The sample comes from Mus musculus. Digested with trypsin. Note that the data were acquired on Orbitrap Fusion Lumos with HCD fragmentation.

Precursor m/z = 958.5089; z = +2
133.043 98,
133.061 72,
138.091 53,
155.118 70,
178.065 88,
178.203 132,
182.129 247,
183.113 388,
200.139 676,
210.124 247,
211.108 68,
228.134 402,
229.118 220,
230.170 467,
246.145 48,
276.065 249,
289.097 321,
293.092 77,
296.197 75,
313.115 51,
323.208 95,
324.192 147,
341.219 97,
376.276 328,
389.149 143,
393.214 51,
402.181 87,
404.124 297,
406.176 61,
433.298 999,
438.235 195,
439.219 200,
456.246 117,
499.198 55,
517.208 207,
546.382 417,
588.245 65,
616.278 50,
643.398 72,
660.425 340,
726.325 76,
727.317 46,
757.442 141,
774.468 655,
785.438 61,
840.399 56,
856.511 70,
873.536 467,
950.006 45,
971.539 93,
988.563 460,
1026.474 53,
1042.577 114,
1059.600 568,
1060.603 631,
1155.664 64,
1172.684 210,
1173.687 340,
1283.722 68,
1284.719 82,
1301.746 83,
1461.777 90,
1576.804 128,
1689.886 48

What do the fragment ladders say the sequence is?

The precursor sits at m/z 958.5089 with charge 2+, so the neutral mass is 1915.003 Da.

The y-ion series, read from the C-terminus, with a start of 19.018 (water plus a proton):
y1 376.276: +357.258 = K(+229.16)
y2 433.298: +57.022 = G
y3 546.382: +113.084 = L/I
y4 660.425: +114.043 = N
y5 774.468: +114.043 = N
y6 873.536: +99.068 = V
y7 988.563: +115.027 = D
y8 1059.600: +71.037 = A
y9 1172.684: +113.084 = L/I
From the end of the y ladder to the whole peptide (MH+): 743.33 = a gap that this step does not resolve

b ions read from the N-terminal end; the starting point is a proton (1.007):
b2 228.134: +227.127 = possibly A + R, or L/I + N, or Q + V
b3 341.219: +113.085 = L/I
b4 456.246: +115.027 = D
b5 616.278: +160.032 = C(+57.02)

b 616.278 plus y 1172.684 differs from the neutral mass plus two protons by 128.06 = Q

Reading, N- to C-terminus: [227.127]LDC[Carbamidomethyl]QLADVNNLGK[TMT6plex] (unresolved stretches are given as masses). L = Leu or Ile.

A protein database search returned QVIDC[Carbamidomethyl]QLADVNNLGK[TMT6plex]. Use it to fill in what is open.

QV accounts for the 227.127 gap (calc. 227.127).
Total: 1915.004 Da calculated, 1915.003 Da from the precursor.

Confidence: near certain
Peak assignments: 133.043: immonium C(cam), 200.139: a2, 210.124: b2-H2O, 211.108: b2-NH3, 228.134: b2, 229.118: internal ID, 230.170: intact tag, 276.065: internal DC[Carbamidomethyl], 289.097: internal C[Carbamidomethyl]Q, 323.208: b3-H2O, 324.192: b3-NH3, 341.219: b3, 376.276: y1, 389.149: internal IDC[Carbamidomethyl], 402.181: internal C[Carbamidomethyl]QL, 404.124: internal DC[Carbamidomethyl]Q, 433.298: y2, 438.235: b4-H2O, 439.219: b4-NH3, 456.246: b4, 517.208: internal IDC[Carbamidomethyl]Q, 546.382: y3, 616.278: b5, 643.398: y4-NH3, 660.425: y4, 726.325: b6-H2O, 757.442: y5-NH3, 774.468: y5, 840.399: b7-NH3, 856.511: y6-NH3, 873.536: y6, 971.539: y7-NH3, 988.563: y7, 1042.577: y8-NH3, 1059.600: y8, 1060.603: y8 M+1, 1155.664: y9-NH3, 1172.684: y9, 1283.722: y10-NH3, 1284.719: y10-NH3 M+1